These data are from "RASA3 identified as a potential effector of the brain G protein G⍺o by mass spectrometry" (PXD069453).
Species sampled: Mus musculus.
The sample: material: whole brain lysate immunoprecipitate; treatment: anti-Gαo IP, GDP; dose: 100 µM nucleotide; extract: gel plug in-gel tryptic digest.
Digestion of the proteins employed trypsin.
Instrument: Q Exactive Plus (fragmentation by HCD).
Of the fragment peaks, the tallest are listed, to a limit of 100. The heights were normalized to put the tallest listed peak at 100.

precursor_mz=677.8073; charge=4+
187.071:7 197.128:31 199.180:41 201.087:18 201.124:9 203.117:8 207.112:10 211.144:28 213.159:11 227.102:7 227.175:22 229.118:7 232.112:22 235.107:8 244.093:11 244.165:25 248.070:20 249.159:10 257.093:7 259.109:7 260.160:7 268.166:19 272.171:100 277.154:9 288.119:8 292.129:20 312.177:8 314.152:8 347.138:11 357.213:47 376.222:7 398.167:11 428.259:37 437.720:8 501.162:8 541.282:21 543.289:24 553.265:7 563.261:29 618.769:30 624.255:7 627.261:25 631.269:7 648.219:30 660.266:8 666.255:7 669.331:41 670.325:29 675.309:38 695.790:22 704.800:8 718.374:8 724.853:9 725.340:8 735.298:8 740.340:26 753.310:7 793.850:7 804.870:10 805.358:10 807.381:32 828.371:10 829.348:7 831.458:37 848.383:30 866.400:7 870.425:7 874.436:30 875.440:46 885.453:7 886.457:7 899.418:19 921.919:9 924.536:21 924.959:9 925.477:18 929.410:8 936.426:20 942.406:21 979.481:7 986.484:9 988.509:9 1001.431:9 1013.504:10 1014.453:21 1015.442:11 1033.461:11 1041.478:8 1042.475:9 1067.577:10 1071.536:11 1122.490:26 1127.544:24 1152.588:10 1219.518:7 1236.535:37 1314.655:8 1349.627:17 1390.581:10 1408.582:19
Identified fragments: y2+ at 312.177, y4+ at 541.282, y5+ at 670.325, y6+ at 807.381, y7+ at 936.426, y9+ at 1122.490, y10+ at 1236.535, y10++ at 618.769, y11+ at 1349.627, y11++ at 675.309, y12++ at 724.853, y13++ at 804.870, y14++ at 848.383, y15++ at 921.919, b8+ at 753.310, b9+ at 866.400, y10-NH3+ at 1219.518, b3-H2O+ at 244.093, b8-H2O+ at 735.298, int SAE at 288.119, int SFG at 292.129, int SC(+57.02)V at 347.138
Likeliest peptide: SSSAESFGLFSC(+57.02)VINGEEHEQTHR
Probability: 99%
Next best: none
Mods: carbamidomethylation on C12 | Elemental formula: C113H170N34O42S | Precursor error: +2.5 ppm | Share of listed intensity explained: 24% | Backbone bonds with an ion: 13 of 23 | Source protein: C-Jun-amino-terminal kinase-interacting protein 1 (Mapk8ip1, Q9WVI9) | Location: 467-490 | Organism: Mus musculus | Residues the ladder does not order: S1-G8, G16-E17, Q21-T22, H23-R24